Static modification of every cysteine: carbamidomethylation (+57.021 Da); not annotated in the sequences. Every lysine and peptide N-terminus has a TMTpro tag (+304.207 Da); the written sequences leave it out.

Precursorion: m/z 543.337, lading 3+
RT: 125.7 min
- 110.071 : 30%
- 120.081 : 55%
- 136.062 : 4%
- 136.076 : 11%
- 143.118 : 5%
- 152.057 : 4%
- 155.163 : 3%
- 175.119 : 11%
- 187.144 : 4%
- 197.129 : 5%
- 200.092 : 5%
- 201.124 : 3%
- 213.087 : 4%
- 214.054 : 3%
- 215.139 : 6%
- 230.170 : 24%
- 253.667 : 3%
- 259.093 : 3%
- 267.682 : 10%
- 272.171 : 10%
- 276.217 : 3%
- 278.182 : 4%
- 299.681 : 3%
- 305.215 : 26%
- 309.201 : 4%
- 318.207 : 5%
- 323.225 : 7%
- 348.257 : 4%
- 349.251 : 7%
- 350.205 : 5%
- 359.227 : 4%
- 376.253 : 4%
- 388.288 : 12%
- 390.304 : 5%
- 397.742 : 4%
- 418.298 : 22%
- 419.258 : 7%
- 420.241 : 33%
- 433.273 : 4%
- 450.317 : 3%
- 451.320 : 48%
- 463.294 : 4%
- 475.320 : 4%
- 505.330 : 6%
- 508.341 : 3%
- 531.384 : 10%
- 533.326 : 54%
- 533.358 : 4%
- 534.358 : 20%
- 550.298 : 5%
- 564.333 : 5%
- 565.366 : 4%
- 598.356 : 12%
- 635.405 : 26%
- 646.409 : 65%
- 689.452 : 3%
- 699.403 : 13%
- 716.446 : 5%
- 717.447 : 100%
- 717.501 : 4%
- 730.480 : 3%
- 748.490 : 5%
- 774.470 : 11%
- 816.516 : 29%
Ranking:
* DILAVLTM[Oxidation]K: 99%
PTMs: oxidation on M8 | Share of listed intensity explained: 59% | Cleavages seen: 8 of 8 | Protein match: Heat shock 70 kDa protein 14 (HSPA14, Q0VDF9) | Protein positions: 475-483 | Protein's organism: Homo sapiens | Observed mass: 1626.989 Da | Order not shown by the fragments: none
Annotation: 717.447 -> b4+; 646.409 -> b3+; 533.326 -> b2+; 451.320 -> y1+; 420.241 -> b1+; 816.516 -> b5+; 635.405 -> y3-CH4SO+; 305.215 -> intact tag; 534.358 -> y2-CH4SO+; 699.403 -> y3+; 598.356 -> y2+; 267.682 -> y2-CH4SO++; 505.330 -> a2+; 215.139 -> internal-LT; 197.129 -> internal-LT-H2O; 318.207 -> y3-CH4SO++; 748.490 -> y4-CH4SO+; 350.205 -> y3++; 397.742 -> y4-H2O++; 187.144 -> internal-LT-CO; 299.681 -> y2++; 689.452 -> a4+

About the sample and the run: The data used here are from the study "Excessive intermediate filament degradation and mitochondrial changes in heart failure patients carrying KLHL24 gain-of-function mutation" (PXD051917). Sample: Homo sapiens. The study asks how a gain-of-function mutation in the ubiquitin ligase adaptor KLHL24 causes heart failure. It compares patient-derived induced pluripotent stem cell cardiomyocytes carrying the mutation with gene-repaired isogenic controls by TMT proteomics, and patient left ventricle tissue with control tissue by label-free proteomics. Proteins were digested with trypsin. Acquisition details: instrument Orbitrap Exploris 480, fragmentation HCD.